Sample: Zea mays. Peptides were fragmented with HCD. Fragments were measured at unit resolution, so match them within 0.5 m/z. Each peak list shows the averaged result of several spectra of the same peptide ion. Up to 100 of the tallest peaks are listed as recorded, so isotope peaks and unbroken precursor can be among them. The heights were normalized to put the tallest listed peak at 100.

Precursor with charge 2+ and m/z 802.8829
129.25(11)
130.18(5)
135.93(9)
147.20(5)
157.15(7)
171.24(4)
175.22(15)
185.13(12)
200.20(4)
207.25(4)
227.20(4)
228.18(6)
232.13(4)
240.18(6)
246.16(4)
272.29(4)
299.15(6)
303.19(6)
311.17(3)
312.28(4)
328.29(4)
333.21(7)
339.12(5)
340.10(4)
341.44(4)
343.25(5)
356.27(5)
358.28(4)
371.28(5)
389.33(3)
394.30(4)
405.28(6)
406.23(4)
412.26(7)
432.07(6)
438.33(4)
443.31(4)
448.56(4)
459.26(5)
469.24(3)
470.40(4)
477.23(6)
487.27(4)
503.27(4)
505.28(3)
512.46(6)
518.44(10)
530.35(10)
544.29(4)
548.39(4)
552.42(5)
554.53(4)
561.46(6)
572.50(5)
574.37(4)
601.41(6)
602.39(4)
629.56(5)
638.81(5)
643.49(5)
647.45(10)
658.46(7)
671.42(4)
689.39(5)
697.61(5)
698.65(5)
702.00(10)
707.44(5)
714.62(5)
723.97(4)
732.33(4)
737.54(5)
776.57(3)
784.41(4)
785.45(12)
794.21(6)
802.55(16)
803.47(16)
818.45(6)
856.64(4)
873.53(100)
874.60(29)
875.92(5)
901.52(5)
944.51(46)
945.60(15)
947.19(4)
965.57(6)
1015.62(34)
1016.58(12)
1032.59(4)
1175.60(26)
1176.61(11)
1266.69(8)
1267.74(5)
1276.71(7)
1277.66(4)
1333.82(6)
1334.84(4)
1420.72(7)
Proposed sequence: IASGTC(+57.02)AAPEEITER - firm
Share of listed intensity explained: 48%
Peak labels:
ion	m/z
y7	873.53
y8	944.51
y9	1015.62
y7 isotope	874.60
y10	1175.60
y1	175.22
y8 isotope	945.60
y9 isotope	1016.58
b2	185.13
y10 isotope	1176.61
y13-H2O++	702.00
y4	518.44
y5	647.45
y13	1420.72
y11	1276.71
b5-H2O	412.26
y3	405.28
b3	272.29
b8	732.33
y11 isotope	1277.66
b4-H2O	311.17
y6	776.57